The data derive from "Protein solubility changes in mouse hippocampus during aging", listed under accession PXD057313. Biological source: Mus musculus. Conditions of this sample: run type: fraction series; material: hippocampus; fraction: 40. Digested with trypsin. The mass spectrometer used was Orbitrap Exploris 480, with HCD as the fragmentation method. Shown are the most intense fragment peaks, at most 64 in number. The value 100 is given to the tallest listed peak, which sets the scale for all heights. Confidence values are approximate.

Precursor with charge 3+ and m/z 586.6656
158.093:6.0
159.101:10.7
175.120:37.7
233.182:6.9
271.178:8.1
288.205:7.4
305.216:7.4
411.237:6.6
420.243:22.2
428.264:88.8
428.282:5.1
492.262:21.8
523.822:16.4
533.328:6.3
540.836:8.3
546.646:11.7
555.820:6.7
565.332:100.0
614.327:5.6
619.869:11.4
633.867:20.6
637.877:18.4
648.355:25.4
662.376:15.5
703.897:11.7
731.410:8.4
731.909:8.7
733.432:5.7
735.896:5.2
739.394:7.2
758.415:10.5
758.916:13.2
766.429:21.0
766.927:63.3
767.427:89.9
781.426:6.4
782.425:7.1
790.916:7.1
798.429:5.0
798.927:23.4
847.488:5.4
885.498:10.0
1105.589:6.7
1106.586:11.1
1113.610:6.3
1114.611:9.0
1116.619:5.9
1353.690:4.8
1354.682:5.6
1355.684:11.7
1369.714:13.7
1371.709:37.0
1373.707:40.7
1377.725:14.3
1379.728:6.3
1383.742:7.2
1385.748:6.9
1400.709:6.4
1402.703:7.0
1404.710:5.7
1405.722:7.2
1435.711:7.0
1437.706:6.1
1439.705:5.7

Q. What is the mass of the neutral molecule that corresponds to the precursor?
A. Using (m/z − 1.00728) × 3, the mass is 1756.975 Da.

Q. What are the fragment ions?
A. 175.120 = y1 +R; 288.205 = y2 +I; 492.262 = y4 +GM[Oxidation]; 555.820 = y7(2+) +K[TMTpro]AD; 420.243 = b1 +[TMTpro]-D; 533.328 = b2 +L; 648.355 = b3 +D; 540.836 = b4(2+) +K[TMTpro]; 633.867 = b6(2+) +AD; 662.376 = b7(2+) +G; 735.896 = b8(2+) +M[Oxidation]; 158.093 = y1-NH3; 271.178 = y2-NH3; 428.264 = y4-CH4SO; 614.327 = y6-CH4SO; 523.822 = y7-CH4SO(2+); 565.332 = p-CH4SO(3+); 305.216 = whole tag

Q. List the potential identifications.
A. [TMTpro]-DLDK[TMTpro]ADGM[Oxidation]IR
Estimated probability: 0.99